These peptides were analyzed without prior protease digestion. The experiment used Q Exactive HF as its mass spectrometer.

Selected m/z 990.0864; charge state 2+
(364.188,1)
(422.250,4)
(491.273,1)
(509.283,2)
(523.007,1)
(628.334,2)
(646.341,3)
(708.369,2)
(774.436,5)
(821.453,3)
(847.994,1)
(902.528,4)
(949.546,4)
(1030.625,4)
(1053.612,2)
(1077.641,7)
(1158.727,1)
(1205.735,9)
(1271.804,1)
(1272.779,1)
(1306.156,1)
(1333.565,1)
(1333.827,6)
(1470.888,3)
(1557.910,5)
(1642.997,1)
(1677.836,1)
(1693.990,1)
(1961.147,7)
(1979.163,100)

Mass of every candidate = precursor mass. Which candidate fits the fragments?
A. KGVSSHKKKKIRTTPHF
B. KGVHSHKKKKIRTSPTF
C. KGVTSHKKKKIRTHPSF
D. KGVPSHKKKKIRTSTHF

B fits best.

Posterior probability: 0.99
Identified fragments:
y3 364.188
b4 422.250
b5-H2O 491.273
b5 509.283
b6-H2O 628.334
b6 646.341
y6 708.369
b7 774.436
y7 821.453
y14^2+ 847.994
b8 902.528
y8 949.546
b9 1030.625
y9 1077.641
b10 1158.727
y10 1205.735
b11 1271.804
y11 1333.827
y12 1470.888
y13 1557.910
parent 1979.163